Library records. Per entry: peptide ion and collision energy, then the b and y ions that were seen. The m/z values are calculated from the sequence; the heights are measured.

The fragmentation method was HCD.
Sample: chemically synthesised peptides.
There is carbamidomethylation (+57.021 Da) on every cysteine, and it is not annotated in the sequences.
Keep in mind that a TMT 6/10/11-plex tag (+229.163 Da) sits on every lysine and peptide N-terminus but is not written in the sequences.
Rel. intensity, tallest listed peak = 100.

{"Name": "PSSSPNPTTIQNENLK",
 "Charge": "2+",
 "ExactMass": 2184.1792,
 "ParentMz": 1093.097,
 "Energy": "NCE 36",
 "m_z": [588.3190, 376.2757, 799.4147, 501.2870, 603.4027, 414.2550, 489.3598, 846.4882, 974.5468, 1087.6309, 1098.5629, 997.5152, 732.4453, 1211.6470],
 "height": [100, 88, 66, 42, 38, 35, 32, 29, 25, 17, 16, 11, 10, 10],
 "ion": ["b4", "y1", "b6", "b3", "y3", "b2", "y2", "y5", "y6", "y7", "b9", "b8", "y4", "b10"]}

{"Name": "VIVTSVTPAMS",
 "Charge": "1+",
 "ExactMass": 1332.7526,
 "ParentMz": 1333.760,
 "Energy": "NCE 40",
 "m_z": [329.2386, 442.3227, 541.3911, 642.4388, 729.4708, 237.0903, 405.1802, 828.5392, 929.5869],
 "height": [100, 76, 37, 24, 14, 2, 2, 1, 1],
 "ion": ["b1", "b2", "b3", "b4", "b5", "y2", "y4", "b6", "b7"]}

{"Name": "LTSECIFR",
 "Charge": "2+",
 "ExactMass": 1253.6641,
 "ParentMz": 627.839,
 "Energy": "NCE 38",
 "m_z": [175.1190, 820.4072, 660.3766, 912.4244, 343.2543, 595.3021, 933.4913, 444.3019, 531.3340, 811.3767, 322.1874, 435.2714, 724.3447],
 "height": [100, 91, 73, 50, 45, 36, 27, 18, 18, 18, 14, 5, 5],
 "ion": ["y1", "b5", "b4", "y7", "b1", "y4", "b6", "b2", "b3", "y6", "y2", "y3", "y5"]}